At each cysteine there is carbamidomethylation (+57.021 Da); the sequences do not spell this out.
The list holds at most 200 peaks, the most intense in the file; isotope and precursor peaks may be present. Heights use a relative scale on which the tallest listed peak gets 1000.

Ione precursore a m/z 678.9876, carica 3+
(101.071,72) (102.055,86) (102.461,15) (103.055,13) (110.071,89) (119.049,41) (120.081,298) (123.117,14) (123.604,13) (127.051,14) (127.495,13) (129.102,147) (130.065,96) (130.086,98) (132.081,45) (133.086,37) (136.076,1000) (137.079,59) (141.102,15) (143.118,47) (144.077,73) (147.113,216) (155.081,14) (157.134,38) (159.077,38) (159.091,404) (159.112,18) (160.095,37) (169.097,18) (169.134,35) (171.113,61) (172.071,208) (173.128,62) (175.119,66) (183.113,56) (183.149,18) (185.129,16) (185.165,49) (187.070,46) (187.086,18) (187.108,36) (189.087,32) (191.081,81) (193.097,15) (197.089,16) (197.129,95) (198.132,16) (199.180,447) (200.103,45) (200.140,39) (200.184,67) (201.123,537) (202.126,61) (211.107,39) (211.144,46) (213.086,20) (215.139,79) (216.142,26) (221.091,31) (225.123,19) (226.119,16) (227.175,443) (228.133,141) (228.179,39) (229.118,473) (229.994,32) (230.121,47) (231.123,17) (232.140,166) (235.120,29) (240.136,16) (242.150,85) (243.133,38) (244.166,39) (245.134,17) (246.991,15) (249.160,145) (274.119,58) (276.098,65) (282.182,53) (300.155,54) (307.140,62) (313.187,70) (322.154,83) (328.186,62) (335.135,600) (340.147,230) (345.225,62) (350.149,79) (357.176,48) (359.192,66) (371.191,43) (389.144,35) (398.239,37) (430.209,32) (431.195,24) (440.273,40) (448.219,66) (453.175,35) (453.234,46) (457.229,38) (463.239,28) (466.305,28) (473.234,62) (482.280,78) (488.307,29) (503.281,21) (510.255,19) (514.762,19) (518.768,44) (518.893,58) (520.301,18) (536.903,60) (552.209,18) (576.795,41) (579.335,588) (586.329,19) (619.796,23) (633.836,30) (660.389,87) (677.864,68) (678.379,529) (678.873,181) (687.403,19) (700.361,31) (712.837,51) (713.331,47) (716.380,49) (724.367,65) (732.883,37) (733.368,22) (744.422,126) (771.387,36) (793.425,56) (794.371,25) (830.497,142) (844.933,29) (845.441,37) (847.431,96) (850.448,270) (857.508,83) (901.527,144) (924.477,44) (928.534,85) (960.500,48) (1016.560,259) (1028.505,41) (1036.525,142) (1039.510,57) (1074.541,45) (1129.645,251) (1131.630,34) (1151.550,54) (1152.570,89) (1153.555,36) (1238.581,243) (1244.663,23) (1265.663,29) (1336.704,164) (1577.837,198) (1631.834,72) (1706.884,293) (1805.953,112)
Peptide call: NGYLYWSDWGDVPHIGR (very strong, 99%)
Modified residues: none
Elemental formula: C95H127N25O26
Theoretical neutral mass: 2033.9384 Da
Bond coverage: 14 of 16
Source protein: Low-density lipoprotein receptor-related protein 1 isoform X1 (lrp1ab, A0A8M9PTJ2)
Protein positions: 3159-3175
Species: Danio rerio
Neutral mass: 2033.941 Da
Stretches of unproven order: N1-G2, D11-V12
Fragment matches: imm(H) 110.071 | imm(Y) 136.076 | imm(Y) M+1 137.079 | a2 144.077 | imm(W) 159.091 | imm(W) M+1 160.095 | b2 172.071 | y1 175.119 | y2 232.140 | a3 307.140 | b3 335.135 | y3 345.225 | int WSD 389.144 | b4-H2O 430.209 | b4-NH3 431.195 | b4 448.219 | y4 482.280 | y9-NH3^2 510.255 | y9^2 518.768 | int YWSD 552.209 | y5 579.335 | y11^2 619.796 | y12^2 712.837 | y7 793.425 | y13^2 794.371 | y8 850.448 | y9 1036.525 | y10 1151.550 | y11 1238.581

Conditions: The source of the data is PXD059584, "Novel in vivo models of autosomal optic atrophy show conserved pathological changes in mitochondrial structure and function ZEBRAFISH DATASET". Derived from Danio rerio. Proteolysis: trypsin. Spectra from Q Exactive. These are deconvoluted peaks, so an ion of higher charge, the precursor included, can appear at its 1+ m/z.